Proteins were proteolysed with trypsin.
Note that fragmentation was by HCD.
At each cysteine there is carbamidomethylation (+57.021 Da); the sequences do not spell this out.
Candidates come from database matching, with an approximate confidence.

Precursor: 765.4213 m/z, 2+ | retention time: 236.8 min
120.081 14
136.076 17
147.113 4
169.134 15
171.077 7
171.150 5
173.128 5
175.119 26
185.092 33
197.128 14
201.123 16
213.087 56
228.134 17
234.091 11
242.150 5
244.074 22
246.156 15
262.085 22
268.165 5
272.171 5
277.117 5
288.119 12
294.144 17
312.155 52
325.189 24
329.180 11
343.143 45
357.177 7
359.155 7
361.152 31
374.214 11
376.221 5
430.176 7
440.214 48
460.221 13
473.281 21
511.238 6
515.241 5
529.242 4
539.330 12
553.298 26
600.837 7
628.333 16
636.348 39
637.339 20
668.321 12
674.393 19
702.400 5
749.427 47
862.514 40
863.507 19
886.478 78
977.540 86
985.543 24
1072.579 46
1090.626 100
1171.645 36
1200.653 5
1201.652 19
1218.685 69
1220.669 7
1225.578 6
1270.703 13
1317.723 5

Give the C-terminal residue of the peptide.
Residue: arginine (R).

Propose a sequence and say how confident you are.
* DPVQLN[Deamidated]LLYVQAR (99%)

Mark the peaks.
175.119 (y1) | 246.156 (y2) | 374.214 (y3) | 473.281 (y4) | 636.348 (y5) | 749.427 (y6) | 862.514 (y7) | 977.540 (y8) | 1090.626 (y9) | 1218.685 (y10) | 213.087 (b2) | 312.155 (b3) | 440.214 (b4) | 553.298 (b5) | 668.321 (b6) | 1201.652 (y10-NH3) | 294.144 (b3-H2O) | 185.092 (a2) | 169.134 (internal PV-CO) | 197.128 (internal PV) | 228.134 (internal VQ) | 242.150 (internal QL) | 325.189 (internal PVQ) | 357.177 (internal QLN[Deamidated]) | 376.221 (internal LYV) | 136.076 (imm Y)

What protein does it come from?
Talin-1 (TLN1, Q9Y490), residues 208 to 220; number of other genes with the same peptide: 1.